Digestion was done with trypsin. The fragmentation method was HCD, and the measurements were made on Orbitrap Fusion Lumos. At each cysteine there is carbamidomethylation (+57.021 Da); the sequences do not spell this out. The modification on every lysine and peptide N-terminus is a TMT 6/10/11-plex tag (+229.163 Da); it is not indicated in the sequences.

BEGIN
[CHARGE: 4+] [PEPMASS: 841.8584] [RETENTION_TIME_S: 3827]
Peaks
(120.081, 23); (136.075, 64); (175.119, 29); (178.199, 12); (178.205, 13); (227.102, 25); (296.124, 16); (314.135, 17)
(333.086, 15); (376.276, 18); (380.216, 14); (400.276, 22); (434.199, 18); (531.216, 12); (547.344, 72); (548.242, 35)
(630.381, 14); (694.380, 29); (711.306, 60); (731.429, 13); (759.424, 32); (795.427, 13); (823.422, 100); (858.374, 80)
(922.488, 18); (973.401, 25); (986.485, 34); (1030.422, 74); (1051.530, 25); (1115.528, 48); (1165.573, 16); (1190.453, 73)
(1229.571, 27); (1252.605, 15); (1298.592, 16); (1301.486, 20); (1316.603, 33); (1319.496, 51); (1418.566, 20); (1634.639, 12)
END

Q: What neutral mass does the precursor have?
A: Mass (neutral) 3363.404 Da, computed as (m/z − 1.00728) × 4.

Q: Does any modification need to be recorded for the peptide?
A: Yes. On the peptide: oxidation on M4.

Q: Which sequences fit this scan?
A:
  GLFM(+15.99)EYENSPESTSEVECGDFYNSGDR: 0.99

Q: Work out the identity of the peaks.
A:
ion	m/z
b5+	823.422
y7+	858.374
y9+	1030.422
y10+	1190.453
b3+	547.344
Imm-Y	136.075
y6+	711.306
y11+	1319.496
b7+	1115.528
y5+	548.242
b6+	986.485
b9+	1316.603
b5-CH4SO+	759.424
y1+	175.119
b4+	694.380
b8+	1229.571
b7-CH4SO+	1051.530
internal PE	227.102
y8+	973.401
Imm-F	120.081
b2+	400.276
y11-H2O+	1301.486
y12+	1418.566
b6-CH4SO+	922.488
y4+	434.199
internal SPE	314.135
b8-CH4SO+	1165.573
internal SPE-H2O	296.124
b9-H2O+	1298.592
internal CGD	333.086
b9-CH4SO+	1252.605
b4-CH4SO+	630.381
a5+	795.427
y5-NH3+	531.216
y14+	1634.639

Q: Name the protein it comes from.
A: Acyl-coenzyme A synthetase ACSM1, mitochondrial (Acsm1, Q91VA0), residues 423 to 449.

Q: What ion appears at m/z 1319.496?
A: The ion y11+ gives the peak at m/z 1319.496; it corresponds to the last 11 residues (ECGDFYNSGDR), charge 1+.